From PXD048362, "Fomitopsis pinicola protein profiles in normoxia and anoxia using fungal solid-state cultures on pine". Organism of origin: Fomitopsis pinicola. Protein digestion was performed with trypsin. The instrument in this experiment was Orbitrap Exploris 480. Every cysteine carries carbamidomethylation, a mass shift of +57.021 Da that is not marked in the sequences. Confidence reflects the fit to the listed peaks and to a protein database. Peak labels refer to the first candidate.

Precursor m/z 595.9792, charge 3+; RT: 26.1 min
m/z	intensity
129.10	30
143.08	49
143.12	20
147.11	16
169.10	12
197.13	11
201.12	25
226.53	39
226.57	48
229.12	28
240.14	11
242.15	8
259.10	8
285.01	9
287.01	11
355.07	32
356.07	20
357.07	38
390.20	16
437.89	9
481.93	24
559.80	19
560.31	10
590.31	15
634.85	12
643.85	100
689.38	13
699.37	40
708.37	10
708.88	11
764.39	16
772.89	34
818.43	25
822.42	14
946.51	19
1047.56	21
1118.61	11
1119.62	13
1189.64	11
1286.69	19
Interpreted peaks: 147.11 y1; 390.20 y4; 590.31 y6; 689.38 y7; 818.43 y8; 946.51 y9; 1047.56 y10; 1118.61 y11; 559.80 y11 2+; 1189.64 y12; 1286.69 y13; 643.85 y13 2+; 708.37 y14 2+; 772.89 y15 2+; 822.42 y16 2+; 143.08 b2; 242.15 b3; 129.10 y1-H2O; 634.85 y13-H2O 2+; 699.37 y14-H2O 2+; 764.39 y15-NH3 2+; 169.10 internal PA; 201.12 internal VT; 229.12 internal VE; 240.14 internal PAA; 708.88 y14 2+ M+1; 1119.62 y11 M+1
What it could be: {"AAVEEPAATKEVTVGGEK": "almost certain"}
Elemental formula: C76H128N20O29
Calculated monoisotopic mass: 1784.9156 Da
Error: +0.1 ppm
Cleavages seen: 13 of 17
Protein: 60S ribosomal protein L6 (FOMPIDRAFT_1022302, S8EKC1)
Position in protein: 35-52
Measured neutral mass: 1784.916 Da
Order taken from the database: T13-V14, G15-E17